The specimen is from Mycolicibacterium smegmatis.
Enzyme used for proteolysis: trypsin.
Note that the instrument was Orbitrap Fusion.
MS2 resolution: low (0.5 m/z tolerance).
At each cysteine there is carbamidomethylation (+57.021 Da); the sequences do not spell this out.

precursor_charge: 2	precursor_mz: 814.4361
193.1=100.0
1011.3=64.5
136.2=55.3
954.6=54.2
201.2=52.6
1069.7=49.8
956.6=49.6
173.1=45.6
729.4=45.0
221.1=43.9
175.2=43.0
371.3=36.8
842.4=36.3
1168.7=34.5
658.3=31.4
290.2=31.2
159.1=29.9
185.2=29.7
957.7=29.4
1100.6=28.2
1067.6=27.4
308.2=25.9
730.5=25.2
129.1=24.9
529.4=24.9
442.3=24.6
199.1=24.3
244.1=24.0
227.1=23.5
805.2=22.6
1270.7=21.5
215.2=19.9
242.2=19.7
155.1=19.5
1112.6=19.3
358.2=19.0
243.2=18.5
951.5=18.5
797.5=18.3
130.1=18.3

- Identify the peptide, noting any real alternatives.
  {"ATASEVLNLAESAPVR": "99%"}

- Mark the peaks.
  b(2)-18 at 155.1 | b(2) at 173.1 | y(1) at 175.2 | b(3)-17 at 227.1 | b(3) at 244.1 | y(3) at 371.3 | y(4) or b(5)-18 at 442.3 | y(5) at 529.4 | y(6) at 658.3 | y(7) at 729.4 | y(7)+i at 730.5 | y(8) at 842.4 | y(9) at 956.6 | y(9)+i at 957.7 | y(10) at 1069.7 | y(11) at 1168.7